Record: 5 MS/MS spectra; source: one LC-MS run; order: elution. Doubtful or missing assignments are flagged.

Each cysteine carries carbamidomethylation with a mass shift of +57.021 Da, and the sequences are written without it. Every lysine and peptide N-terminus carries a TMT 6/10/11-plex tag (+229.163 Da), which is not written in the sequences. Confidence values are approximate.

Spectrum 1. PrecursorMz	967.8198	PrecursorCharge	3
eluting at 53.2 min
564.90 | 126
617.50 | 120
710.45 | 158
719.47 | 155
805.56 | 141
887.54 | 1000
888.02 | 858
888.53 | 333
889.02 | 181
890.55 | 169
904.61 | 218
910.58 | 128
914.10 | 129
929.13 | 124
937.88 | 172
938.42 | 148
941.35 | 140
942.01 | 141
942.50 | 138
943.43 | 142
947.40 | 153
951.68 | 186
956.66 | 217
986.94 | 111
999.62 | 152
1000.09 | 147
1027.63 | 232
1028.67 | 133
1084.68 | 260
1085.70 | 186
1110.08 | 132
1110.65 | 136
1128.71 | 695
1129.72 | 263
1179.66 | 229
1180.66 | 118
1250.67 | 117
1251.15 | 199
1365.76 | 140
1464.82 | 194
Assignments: 805.56 = y4, 904.61 = y5, 1179.66 = y7, 1365.76 = y9, 1464.82 = y10, 887.54 = y13++, 938.42 = y14++, 890.55 = b6, 1027.63 = b7, 1128.71 = b8, 564.90 = b8++, 719.47 = b11++, 942.01 = b15++, 929.13 = y14-H2O++, 1110.65 = b8-H2O, 710.45 = b11-H2O++, 999.62 = b16++ or a7, 1028.67 = b7 isotope, 1129.72 = b8 isotope, 1180.66 = y7 isotope
Putative IDs:
1) LNQASFHTPPN[Deamidated]VSVCDVNWEK (confidence 85%)
2) something unlisted (confidence 15%)
Organism: Mus musculus

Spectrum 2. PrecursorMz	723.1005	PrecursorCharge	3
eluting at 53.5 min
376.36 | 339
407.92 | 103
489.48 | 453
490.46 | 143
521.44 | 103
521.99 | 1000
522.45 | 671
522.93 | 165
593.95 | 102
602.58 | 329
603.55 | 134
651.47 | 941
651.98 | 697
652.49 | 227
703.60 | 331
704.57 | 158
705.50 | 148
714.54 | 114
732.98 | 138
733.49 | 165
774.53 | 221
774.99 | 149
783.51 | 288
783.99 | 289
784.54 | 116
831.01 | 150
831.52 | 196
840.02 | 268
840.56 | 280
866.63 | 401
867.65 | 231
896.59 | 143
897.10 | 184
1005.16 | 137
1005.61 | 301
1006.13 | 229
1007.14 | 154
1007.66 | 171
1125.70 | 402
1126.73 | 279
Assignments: 376.36 = y1, 489.48 = y2, 602.58 = y3, 703.60 = y4, 866.63 = y5, 1125.70 = y8, 407.92 = b3++, 521.99 = b5++, 593.95 = b7++, 651.47 = b8++, 732.98 = b9++, 783.51 = b10++, 840.02 = b11++, 896.59 = b12++, 774.53 = b10-H2O++, 831.01 = b11-H2O++, 490.46 = y2 isotope, 603.55 = y3 isotope, 704.57 = y4 isotope, 867.65 = y5 isotope, 1126.73 = y8 isotope
Putative IDs:
1) KLNLDGSN[Deamidated]YTLLK (confidence 95%)
Organism: Mus musculus

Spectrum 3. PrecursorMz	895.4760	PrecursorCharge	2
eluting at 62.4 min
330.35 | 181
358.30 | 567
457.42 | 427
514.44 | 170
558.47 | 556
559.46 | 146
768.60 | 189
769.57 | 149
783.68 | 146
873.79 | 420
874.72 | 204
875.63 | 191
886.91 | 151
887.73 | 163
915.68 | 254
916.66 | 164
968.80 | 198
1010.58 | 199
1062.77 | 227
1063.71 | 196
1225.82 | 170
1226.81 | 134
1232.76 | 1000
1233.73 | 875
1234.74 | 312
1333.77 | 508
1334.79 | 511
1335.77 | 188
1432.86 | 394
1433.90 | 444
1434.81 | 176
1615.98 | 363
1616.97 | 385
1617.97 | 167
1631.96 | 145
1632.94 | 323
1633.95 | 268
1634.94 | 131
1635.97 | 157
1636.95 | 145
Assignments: 1232.76 = y9, 1333.77 = y10, 1432.86 = y11, 358.30 = b1, 457.42 = b2, 558.47 = b3, 768.60 = b5, 915.68 = b6, 1062.77 = b7, 1225.82 = b8, 1615.98 = b11, 330.35 = a1, 886.91 = precursor-H2O++, 559.46 = b3 isotope, 916.66 = b6 isotope, 1226.81 = b8 isotope, 1233.73 = y9 isotope, 1334.79 = y10 isotope, 1616.97 = b11 isotope
Putative IDs:
1) QVTPLFFYFQN[Deamidated]R (confidence 80%)
2) QVTPLFFYFQ[Deamidated]NR (confidence 15%)
The site of the modification is ambiguous.
Organism: Mus musculus

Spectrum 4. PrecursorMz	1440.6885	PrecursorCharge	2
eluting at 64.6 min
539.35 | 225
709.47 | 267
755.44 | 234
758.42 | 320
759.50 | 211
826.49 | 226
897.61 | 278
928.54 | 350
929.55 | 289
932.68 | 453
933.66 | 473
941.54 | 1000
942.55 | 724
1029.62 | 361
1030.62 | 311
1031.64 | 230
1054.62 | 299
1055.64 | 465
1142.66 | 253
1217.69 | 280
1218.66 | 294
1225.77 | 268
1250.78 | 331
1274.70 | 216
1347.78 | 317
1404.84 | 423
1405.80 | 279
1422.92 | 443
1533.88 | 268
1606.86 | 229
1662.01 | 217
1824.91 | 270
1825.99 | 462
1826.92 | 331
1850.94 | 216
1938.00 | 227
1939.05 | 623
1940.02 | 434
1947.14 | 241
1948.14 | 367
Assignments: 758.42 = y7, 928.54 = y9, 1029.62 = y10, 1142.66 = y11, 1404.84 = y13, 1533.88 = y14, 1825.99 = y16, 1939.05 = y17, 755.44 = b4, 826.49 = b5, 941.54 = b6, 1054.62 = b7, 1217.69 = b8, 1606.86 = b11, 1850.94 = b13, 942.55 = b6 isotope, 1405.80 = y13 isotope, 1826.92 = y16 isotope, 1940.02 = y17 isotope
Putative IDs:
1) SFQYADIYEQ[Deamidated]MMLTGLGPACPTR with an M+1 precursor (confidence 60%)
2) SFQYADIYEQMMLTGLGPACPTR with an M+2 precursor (confidence 20%)
3) SFQ[Deamidated]YADIYEQMMLTGLGPACPTR with an M+1 precursor (confidence 10%)
The 1 Da shift has two readings: isotope or deamidation.
Organism: Mus musculus

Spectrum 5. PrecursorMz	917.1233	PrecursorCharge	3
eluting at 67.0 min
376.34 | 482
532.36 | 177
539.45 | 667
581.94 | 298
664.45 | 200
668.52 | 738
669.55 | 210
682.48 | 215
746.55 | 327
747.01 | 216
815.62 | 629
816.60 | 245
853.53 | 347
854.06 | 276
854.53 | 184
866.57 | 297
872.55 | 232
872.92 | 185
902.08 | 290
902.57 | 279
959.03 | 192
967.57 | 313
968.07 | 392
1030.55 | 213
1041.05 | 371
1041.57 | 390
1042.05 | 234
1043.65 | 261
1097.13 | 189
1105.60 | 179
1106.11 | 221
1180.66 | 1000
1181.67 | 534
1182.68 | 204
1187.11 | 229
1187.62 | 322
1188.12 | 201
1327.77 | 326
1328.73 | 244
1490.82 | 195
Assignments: 376.34 = y1, 539.45 = y2, 668.52 = y3, 815.62 = y4, 1043.65 = y6, 866.57 = b5, 1180.66 = b8, 1327.77 = b9, 664.45 = b9++, 1490.82 = b10, 853.53 = b12++, 967.57 = b14++, 1041.05 = b15++, 1105.60 = b16++, 1187.11 = b17++, 902.08 = b13-H2O++, 669.55 = y3 isotope, 816.60 = y4 isotope, 1181.67 = b8 isotope, 1328.73 = b9 isotope
Putative IDs:
1) N[Deamidated]CTFINTVFYNTDLFEYK with an M+1 precursor (confidence 85%)
2) something unlisted (confidence 15%)
Organism: Mus musculus

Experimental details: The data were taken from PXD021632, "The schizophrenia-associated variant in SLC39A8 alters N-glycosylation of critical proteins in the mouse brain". The origin of the sample is Mus musculus. Cortex lysed in SDS, S-trap tryptic digestion, N-glycopeptide enrichment by HILIC and multi-lectin (ConA, WGA, RCA120), PNGase F deglycosylation, TMT 10-plex labelling, high-pH fractionation into 15 fractions, Orbitrap Fusion Lumos LC-MS/MS. Conditions of this sample: material: cerebral cortex; time: adult; extract: N-glycopeptides (HILIC and multi-lectin enrichment, PNGase F deglycosylated); fraction: 14. Digest: trypsin. Which instrument and fragmentation? Orbitrap Fusion Lumos and CID. Low-resolution MS/MS; allow 0.5 m/z on fragment masses.